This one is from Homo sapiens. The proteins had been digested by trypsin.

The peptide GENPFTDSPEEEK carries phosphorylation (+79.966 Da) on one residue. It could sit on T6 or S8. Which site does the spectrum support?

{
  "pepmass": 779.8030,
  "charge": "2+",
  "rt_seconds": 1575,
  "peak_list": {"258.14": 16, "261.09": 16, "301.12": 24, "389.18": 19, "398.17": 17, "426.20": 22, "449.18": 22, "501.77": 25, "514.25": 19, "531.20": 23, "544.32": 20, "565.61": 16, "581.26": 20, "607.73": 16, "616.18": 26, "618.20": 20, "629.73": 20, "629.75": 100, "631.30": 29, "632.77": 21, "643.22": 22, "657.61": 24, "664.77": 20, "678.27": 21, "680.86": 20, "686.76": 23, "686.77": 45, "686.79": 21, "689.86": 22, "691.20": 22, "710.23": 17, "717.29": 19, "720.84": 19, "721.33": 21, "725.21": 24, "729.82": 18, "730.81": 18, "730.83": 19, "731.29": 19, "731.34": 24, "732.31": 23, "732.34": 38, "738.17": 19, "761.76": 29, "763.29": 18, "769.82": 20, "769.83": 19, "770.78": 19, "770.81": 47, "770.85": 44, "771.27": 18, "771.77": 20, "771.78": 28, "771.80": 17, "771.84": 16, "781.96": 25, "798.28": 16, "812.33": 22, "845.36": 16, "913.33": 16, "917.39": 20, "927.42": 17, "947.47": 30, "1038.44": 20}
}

S8 bears the modification, and the peptide is GENPFTDS(+79.97)PEEEK. y6 at 798.28 and y7 at 913.33 can be matched with the modification on S8, but not with it on T6.

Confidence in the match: 95%
Explained peaks: 629.75 [y10 2+], 770.81 [precursor-H2O 2+], 686.77 [y11 2+], 631.30 [y5], 678.27 [y11-NH3 2+], 730.81 [precursor-H3PO4 2+], 398.17 [b4], 798.28 [y6], 913.33 [y7], 258.14 [y2-H2O]